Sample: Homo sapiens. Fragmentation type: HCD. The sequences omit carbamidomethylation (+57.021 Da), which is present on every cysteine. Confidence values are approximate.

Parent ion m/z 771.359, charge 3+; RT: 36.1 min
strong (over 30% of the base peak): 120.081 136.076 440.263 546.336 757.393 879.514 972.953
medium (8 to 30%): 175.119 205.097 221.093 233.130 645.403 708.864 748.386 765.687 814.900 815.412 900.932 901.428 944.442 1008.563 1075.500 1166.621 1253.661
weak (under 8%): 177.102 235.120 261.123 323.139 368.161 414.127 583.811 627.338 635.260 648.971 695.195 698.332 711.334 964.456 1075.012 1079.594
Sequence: YGFGSGDDPYSSAEPHVSGVKR, 99%
Intensity explained: 91%
Cleavages seen: 16 of 21
Organism: Homo sapiens
Assigned peaks: y14^2+ at 757.393 | y8 at 879.514 | Imm-F at 120.081 | Imm-Y at 136.076 | y19^2+ at 972.953 | y8^2+ at 440.263 | y5 at 546.336 | y17^2+ iso1 at 901.428 | y15^2+ at 814.900 | b2 at 221.093 | y17^2+ at 900.932 | y12 at 1253.661 | y18^2+ at 944.442 | y1 at 175.119 | y6 at 645.403 | y9 at 1008.563 | precursor-NH3^3+ at 765.687 | int(GF) at 205.097 | y11 at 1166.621 | y14-H2O^2+ at 748.386 | y13^2+ at 708.864 | int(PY-CO) at 233.130 | int(PH) at 235.120 | y12^2+ at 627.338 | y10 at 1079.594 | y19-NH3^2+ at 964.456 | y11^2+ at 583.811 | int(GF-CO) at 177.102 | b3 at 368.161 | y19^3+ at 648.971 | y21^2+ at 1075.012 | int(PY) at 261.123